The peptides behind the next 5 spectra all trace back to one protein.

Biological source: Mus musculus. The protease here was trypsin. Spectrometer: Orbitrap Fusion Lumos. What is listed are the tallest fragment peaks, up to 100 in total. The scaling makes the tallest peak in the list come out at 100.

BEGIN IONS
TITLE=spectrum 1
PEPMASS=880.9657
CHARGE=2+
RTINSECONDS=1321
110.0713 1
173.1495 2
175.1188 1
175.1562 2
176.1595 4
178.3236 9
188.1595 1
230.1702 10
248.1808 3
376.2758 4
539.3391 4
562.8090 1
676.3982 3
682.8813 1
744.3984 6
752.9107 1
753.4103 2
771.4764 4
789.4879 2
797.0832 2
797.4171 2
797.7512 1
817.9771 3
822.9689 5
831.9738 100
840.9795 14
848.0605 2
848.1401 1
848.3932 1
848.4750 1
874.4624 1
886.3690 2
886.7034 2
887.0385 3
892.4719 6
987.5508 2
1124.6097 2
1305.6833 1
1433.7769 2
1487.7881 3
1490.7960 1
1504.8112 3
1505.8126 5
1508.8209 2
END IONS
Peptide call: (+229.16)-S(+79.97)K(+229.16)DSEHYK(+229.16)
Conf.: probable, 95%
Not ruled out: none
Matched peaks: 110.0713 Imm-H, 230.1702 cleaved tag, 376.2758 y1, 539.3391 y2, 562.8090 b6-H3PO4++, 676.3982 y3, 682.8813 y7++, 771.4764 b3-H3PO4, 831.9738 prec-H3PO4++, 874.4624 y5-H2O, 892.4719 y5, 987.5508 b5-H3PO4, 1124.6097 b6-H3PO4

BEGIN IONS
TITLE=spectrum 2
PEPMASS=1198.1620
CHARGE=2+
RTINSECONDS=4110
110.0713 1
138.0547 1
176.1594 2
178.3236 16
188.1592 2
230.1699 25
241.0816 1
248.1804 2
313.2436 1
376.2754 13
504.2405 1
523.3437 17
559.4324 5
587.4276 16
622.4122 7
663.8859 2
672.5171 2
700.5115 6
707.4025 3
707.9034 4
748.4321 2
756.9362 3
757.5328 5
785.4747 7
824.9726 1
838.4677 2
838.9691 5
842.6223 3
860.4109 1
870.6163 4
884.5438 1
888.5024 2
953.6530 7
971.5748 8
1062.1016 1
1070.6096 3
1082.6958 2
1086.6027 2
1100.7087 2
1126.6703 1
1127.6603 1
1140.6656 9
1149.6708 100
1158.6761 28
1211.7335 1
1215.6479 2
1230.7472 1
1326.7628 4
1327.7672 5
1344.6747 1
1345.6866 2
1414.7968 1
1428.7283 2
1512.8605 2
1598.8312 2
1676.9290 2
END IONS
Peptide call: (+229.16)-K(+229.16)LGLT(+79.97)EEDSVYVFK(+229.16)
Conf.: secure, 99%
Not ruled out: none
Matched peaks: 230.1699 cleaved tag, 376.2754 y1, 523.3437 y2, 559.4324 a1, 587.4276 b1, 622.4122 y3, 663.8859 b8-H3PO4++, 672.5171 a2, 700.5115 b2, 707.4025 b9-H3PO4++, 707.9034 b9-H3PO4++ isotope, 756.9362 b10-H3PO4++, 757.5328 b3, 785.4747 y4, 838.4677 b11-H3PO4++, 842.6223 a4, 870.6163 b4, 884.5438 y5, 953.6530 b5-H3PO4, 971.5748 y6, 1082.6958 b6-H3PO4, 1086.6027 y7, 1211.7335 b7-H3PO4, 1215.6479 y8, 1326.7628 b8-H3PO4, 1327.7672 b8-H3PO4 isotope, 1512.8605 b10-H3PO4

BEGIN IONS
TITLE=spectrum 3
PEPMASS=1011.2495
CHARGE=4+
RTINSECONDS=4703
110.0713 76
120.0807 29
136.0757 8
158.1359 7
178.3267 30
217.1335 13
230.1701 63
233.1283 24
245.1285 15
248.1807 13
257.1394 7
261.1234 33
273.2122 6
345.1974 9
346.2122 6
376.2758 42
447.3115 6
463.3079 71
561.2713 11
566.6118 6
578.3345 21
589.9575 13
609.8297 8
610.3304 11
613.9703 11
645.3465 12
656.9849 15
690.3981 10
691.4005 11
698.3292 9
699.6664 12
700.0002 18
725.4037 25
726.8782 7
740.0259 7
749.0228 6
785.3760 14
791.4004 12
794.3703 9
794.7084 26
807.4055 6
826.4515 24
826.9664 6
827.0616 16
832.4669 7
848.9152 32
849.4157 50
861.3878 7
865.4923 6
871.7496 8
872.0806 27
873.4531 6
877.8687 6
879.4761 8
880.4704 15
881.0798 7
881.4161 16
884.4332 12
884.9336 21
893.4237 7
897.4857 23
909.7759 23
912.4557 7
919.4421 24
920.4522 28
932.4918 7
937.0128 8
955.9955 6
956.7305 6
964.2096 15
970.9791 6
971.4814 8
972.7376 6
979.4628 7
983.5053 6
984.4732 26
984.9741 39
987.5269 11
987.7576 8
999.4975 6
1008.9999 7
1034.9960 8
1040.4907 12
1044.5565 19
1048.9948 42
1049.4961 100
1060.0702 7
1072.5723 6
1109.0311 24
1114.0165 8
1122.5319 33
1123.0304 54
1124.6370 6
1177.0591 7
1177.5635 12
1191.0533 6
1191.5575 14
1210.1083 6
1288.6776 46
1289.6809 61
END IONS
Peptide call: (+229.16)-DSEHYK(+229.16)AYEDAAEEFHPYIPFFATFDSK(+229.16)
Conf.: secure, 99%
Not ruled out: none
Matched peaks: 110.0713 Imm-H, 120.0807 Imm-F, 136.0757 Imm-Y, 217.1335 PF-CO internal, 230.1701 cleaved tag, 233.1283 PY-CO internal, 245.1285 PF internal, 261.1234 PY internal, 345.1974 b1, 376.2758 y1, 463.3079 y2, 561.2713 b3, 578.3345 y3, 589.9575 b11+++, 609.8297 b6++, 610.3304 b6++ isotope, 645.3465 b7++, 698.3292 b4, 699.6664 b14+++, 700.0002 b14+++ isotope, 725.4037 y4, 726.8782 b8++, 791.4004 b9++, 794.3703 b16+++, 826.4515 y5, 848.9152 b10++, 849.4157 b10++ isotope, 861.3878 b5, 879.4761 y6-H2O, 881.0798 b18+++, 881.4161 b18+++ isotope, 884.4332 b11++, 884.9336 b11++ isotope, 897.4857 y6, 984.4732 b13++, 984.9741 b13++ isotope, 1040.4907 b14-NH3++, 1044.5565 y7, 1048.9948 b14++, 1049.4961 b14++ isotope, 1114.0165 b15-NH3++, 1122.5319 b15++, 1123.0304 b15++ isotope, 1191.0533 b16++, 1191.5575 b16++ isotope, 1288.6776 y9, 1289.6809 b7

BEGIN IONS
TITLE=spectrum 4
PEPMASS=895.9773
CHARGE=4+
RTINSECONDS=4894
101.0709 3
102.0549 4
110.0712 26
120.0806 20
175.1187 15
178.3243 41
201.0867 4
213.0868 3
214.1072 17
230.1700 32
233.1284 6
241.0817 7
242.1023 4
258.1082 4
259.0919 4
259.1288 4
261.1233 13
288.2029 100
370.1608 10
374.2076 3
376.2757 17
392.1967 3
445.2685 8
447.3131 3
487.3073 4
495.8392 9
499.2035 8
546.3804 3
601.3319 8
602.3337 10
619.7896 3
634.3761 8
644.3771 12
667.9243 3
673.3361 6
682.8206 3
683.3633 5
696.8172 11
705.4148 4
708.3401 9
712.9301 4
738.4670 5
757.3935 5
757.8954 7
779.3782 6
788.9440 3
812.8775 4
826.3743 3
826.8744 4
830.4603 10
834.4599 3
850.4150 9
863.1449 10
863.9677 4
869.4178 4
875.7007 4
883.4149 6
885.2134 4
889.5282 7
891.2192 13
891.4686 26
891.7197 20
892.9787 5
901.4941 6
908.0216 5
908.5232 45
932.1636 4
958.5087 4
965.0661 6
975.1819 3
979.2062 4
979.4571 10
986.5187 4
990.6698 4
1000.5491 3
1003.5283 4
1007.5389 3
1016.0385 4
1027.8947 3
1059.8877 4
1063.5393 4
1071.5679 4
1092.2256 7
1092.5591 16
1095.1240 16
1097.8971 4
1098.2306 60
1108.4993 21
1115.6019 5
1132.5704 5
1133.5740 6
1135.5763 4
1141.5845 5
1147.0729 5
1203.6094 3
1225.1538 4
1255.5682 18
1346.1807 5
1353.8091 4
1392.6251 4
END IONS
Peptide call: (+229.16)-AYEDAAEEFHPYIPFFATFDSK(+229.16)VAK(+229.16)
Conf.: probable, 90%
Not ruled out: none
Matched peaks: 102.0549 Imm-E, 110.0712 Imm-H, 120.0806 Imm-F, 230.1700 cleaved tag, 258.1082 DAA internal, 374.2076 PYI internal, 376.2757 y1, 392.1967 PFF internal, 447.3131 y2, 495.8392 y5++, 546.3804 y3, 696.8172 b10++, 708.3401 b4, 712.9301 y9++, 779.3782 b5, 826.8744 b12++, 850.4150 b6, 883.4149 b13++, 891.4686 prec-H2O++++, 891.7197 prec-NH3++++, 908.5232 y12++, 958.5087 y21+++, 965.0661 y13++, 979.4571 b7, 990.6698 y5, 1095.1240 y15++, 1108.4993 b8, 1255.5682 b9, 1353.8091 y8, 1392.6251 b10

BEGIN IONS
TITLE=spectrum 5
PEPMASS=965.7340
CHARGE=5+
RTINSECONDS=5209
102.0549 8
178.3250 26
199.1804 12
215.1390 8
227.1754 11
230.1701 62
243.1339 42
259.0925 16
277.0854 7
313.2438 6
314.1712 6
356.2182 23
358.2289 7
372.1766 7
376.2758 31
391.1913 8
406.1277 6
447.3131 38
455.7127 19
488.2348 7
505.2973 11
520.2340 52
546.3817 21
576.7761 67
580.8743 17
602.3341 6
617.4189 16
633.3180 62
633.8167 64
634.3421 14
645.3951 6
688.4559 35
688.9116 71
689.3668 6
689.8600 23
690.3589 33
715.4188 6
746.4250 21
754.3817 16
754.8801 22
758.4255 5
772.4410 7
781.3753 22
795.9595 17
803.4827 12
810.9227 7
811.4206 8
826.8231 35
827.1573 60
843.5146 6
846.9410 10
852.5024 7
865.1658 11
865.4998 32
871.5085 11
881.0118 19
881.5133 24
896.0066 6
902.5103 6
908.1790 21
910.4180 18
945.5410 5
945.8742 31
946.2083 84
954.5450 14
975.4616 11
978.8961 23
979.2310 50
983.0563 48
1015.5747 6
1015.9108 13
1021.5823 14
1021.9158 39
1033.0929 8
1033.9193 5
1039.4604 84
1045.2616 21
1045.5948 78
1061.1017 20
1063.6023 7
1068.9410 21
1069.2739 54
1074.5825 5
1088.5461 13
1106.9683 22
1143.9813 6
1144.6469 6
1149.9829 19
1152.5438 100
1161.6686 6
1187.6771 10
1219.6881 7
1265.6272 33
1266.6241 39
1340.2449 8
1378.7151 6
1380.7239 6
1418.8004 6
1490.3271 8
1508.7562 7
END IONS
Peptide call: (+229.16)-QFEM(+15.99)EELILELAAQVLEDK(+229.16)GVGFGLVDSEK(+229.16)DAAVAK(+229.16)
Conf.: secure, 99%
Not ruled out: none
Matched peaks: 102.0549 Imm-E, 230.1701 cleaved tag, 314.1712 ELA internal, 356.2182 ELI internal, 358.2289 b1, 372.1766 EEL internal, 376.2758 y1, 406.1277 EM(+15.99)E internal, 447.3131 y2, 505.2973 b2, 546.3817 y3, 580.8743 y7++, 602.3341 EDK(+229.16) internal, 617.4189 y4, 634.3421 b3, 645.3951 y8++, 688.4559 y5, 688.9116 y9++, 689.3668 DSEK(+229.16) internal, 715.4188 LEDK(+229.16) internal, 746.4250 y10++, 781.3753 b4, 795.9595 y11++, 803.4827 y6, 826.8231 y18+++, 827.1573 y18+++ isotope, 852.5024 y12++, 865.1658 y19+++, 865.4998 y19+++ isotope, 881.0118 y13++, 881.5133 y13++ isotope, 908.1790 y20+++, 910.4180 b5, 945.5410 y14-H2O++, 945.8742 y21+++, 946.2083 y21+++ isotope, 954.5450 y14++, 975.4616 b6-CH4SO, 978.8961 y22+++, 979.2310 y22+++ isotope, 983.0563 y15++, 1021.5823 y23+++, 1021.9158 y23+++ isotope, 1039.4604 b6, 1045.2616 y24+++, 1061.1017 y17++, 1068.9410 y25+++, 1069.2739 y25+++ isotope, 1088.5461 b7-CH4SO, 1152.5438 b7, 1265.6272 b8, 1266.6241 b8 isotope, 1378.7151 b9

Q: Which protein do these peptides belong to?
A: Calsequestrin-1 (Casq1, O09165).

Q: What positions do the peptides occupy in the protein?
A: QFEMEELILELAAQVLEDKGVGFGLVDSEKDAAVAK (84-119), KLGLTEEDSVYVFK (120-133), SKDSEHYK (188-195), DSEHYKAYEDAAEEFHPYIPFFATFDSK (190-217), AYEDAAEEFHPYIPFFATFDSKVAK (196-220).

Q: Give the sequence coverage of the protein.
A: The coverage comes to 83 of 405 residues, or 20%.